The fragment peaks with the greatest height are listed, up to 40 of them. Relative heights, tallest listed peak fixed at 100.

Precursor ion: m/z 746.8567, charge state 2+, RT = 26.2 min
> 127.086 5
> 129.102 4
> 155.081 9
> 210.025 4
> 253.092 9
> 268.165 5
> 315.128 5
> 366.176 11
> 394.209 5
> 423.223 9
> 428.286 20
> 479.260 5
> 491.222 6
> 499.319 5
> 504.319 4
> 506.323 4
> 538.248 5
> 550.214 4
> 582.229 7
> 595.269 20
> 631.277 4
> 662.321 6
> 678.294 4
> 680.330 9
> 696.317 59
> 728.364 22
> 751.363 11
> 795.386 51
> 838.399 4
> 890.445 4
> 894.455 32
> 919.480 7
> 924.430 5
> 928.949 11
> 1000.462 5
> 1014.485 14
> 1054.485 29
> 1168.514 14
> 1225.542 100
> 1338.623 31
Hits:
#1 GPLGNC[Carbamidomethyl]VVTGDFEK, 0.99
PTMs: carbamidomethylation on C6; Calculated mass: 1491.7028 Da; Precursor mass error: -2.6 ppm; Share of listed intensity explained: 64%; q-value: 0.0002; From protein: 3-dehydroquinate synthase, chloroplastic (PPAR00522_LOCUS8480, A0A7S0UXJ1); Position in protein: 391-404
Peak labels:
m/z 127.086: a2
m/z 129.102: y1-18
m/z 155.081: b2
m/z 268.165: b3
m/z 423.223: y3
m/z 538.248: y4
m/z 582.229: b6-17
m/z 595.269: y5
m/z 696.317: y6
m/z 795.386: y7
m/z 894.455: y8
m/z 1054.485: y9
m/z 1225.542: y11
m/z 1338.623: y12

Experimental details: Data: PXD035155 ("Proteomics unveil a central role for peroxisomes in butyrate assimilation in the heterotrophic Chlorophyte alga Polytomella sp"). The sample was obtained from Polytomella sp. SAG 198.80. Recorded for this sample: strain: SAG 198.80; material: cells; medium: HBP medium with butyrate (1 gC/L); time: exponential growth phase. For digestion, trypsin was used. Spectra from Q Exactive HF.